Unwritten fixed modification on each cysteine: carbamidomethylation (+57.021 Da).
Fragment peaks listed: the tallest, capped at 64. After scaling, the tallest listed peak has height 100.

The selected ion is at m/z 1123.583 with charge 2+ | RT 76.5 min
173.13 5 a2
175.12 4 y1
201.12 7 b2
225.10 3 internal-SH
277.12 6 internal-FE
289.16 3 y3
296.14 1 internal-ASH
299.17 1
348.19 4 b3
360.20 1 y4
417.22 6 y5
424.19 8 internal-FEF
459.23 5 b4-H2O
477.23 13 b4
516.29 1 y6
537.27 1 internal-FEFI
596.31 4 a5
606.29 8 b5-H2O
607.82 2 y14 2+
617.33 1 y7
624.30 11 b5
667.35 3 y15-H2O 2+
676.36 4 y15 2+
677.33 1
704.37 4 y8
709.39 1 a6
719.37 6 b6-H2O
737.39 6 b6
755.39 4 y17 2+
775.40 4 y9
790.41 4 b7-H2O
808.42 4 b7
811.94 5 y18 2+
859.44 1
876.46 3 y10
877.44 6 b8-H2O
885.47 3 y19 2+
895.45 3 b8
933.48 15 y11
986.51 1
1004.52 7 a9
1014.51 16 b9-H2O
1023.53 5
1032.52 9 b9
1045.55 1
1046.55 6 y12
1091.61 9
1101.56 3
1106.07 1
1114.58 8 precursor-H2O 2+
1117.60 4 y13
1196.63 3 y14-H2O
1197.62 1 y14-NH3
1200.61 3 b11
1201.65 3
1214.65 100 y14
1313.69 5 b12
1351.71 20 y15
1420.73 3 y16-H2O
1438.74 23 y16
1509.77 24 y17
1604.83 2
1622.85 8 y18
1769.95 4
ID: TVFEFIASHPALGTASTVGAGGR
Assignment confidence: 99%
PTMs: none | Elemental formula: C100H156N28O31 | Share of listed intensity explained: 93% | Backbone bonds with an ion: 20 of 22 | Protein: Histidine--tRNA ligase (hisS, Q1D613) | Order taken from the database: T1-V2

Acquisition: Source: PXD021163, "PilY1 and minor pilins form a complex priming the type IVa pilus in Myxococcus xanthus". Sample species: Myxococcus xanthus DK 1622. Experimental condition: strain: DK1622 derivative. Protein digestion was performed with trypsin. For these measurements the instrument was Q Exactive.